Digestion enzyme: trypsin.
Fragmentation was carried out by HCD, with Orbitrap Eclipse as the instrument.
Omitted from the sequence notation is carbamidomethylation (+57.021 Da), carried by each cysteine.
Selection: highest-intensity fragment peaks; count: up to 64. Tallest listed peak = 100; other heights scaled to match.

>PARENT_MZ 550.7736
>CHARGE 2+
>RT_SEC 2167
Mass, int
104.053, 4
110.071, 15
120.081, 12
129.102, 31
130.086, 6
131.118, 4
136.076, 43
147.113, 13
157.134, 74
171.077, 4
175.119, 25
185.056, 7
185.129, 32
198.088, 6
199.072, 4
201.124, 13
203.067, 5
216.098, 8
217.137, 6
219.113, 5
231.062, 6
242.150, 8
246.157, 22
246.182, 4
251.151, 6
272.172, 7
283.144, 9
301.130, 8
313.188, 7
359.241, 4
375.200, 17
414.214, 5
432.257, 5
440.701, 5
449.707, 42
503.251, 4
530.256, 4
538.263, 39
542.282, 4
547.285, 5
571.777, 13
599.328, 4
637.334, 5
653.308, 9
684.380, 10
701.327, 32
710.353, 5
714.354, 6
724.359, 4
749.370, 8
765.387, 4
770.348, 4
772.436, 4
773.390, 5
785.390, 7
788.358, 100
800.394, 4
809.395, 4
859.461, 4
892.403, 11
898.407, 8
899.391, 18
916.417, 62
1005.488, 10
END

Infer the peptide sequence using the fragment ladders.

Precursor neutral mass is 1099.533 Da (m/z 550.7736, charge state 2+).

The y series goes from the C-terminus, and its starting value is water plus a proton (19.018):
y1 175.119: +156.101 = R
y2 246.157: +71.038 = A
y3 375.200: +129.043 = E
y4 538.263: +163.063 = Y
y5 701.327: +163.064 = Y
y6 788.358: +87.031 = S
y7 916.417: +128.059 = Q
MH+ exceeds the last y ion by 184.12, corresponding to a gap consistent with A + L/I

b-ion series, N-terminus onward, starting at 1.007 (a proton):
b2 185.129: +184.122 = a gap consistent with A + L/I
b3 313.188: +128.059 = Q

These steps get as far as [gap 184.122]QSYYEAR, leaving the gaps open.

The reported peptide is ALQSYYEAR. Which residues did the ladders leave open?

AL weighs 184.121, for the gap of 184.122.
Peptide mass: 1099.530 Da (calculated).

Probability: 0.99
Annotated peaks:
136.076 → imm. Y
157.134 → a2
175.119 → y1
185.129 → b2
198.088 → int. QS-H2O
216.098 → int. QS
242.150 → int. LQ
246.157 → y2
313.188 → b3
375.200 → y3
449.707 → y7-H2O^2+
538.263 → y4
701.327 → y5
770.348 → y6-H2O
788.358 → y6
898.407 → y7-H2O
899.391 → y7-NH3
916.417 → y7
Apparently also in the isolation window: EHILGASGVADAQQPR (3+, m/z 550.29): y2 272.172, y5 599.328, y6 714.354, b8 765.387, y7 785.390